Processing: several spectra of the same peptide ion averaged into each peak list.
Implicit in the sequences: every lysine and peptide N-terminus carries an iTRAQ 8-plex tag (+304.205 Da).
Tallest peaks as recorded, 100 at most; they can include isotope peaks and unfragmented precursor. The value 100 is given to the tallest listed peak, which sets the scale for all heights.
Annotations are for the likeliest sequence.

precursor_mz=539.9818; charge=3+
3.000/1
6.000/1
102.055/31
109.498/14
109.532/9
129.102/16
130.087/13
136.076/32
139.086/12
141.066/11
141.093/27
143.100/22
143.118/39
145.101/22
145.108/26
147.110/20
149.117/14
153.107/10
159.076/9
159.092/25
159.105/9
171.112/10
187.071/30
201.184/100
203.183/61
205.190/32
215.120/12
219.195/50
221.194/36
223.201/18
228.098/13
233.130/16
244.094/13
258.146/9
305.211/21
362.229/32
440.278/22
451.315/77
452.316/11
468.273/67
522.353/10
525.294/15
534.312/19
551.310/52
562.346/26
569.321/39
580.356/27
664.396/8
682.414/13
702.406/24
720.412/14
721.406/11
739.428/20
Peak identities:
y1 +K: 451.315
y2 +E: 580.356
b1 +Y: 468.273
b2 +T: 569.321
b3 +L: 682.414
b4 +G: 739.428
y2-H2O: 562.346
b2-H2O: 551.310
b3-H2O: 664.396
b4-H2O: 721.406
a1: 440.278
precursor-NH3(3+): 534.312
internal GEG: 244.094
immonium E: 102.055
immonium Y: 136.076
whole tag: 305.211
y1 isotope: 452.316
Rank 1: YTLGEGLEK [99%]
Formula: C59[13C]14H120N16[15N]2O22 | Calculated monoisotopic mass: 1616.9235 Da | Share of listed intensity explained: 39% | Protein: Polyprotein of EF-Ts, chloroplastic (PETs, Q9SZD6) | Taxon: Arabidopsis thaliana

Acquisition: The sample analysed here came from Arabidopsis thaliana. Spectra were acquired by HCD fragmentation.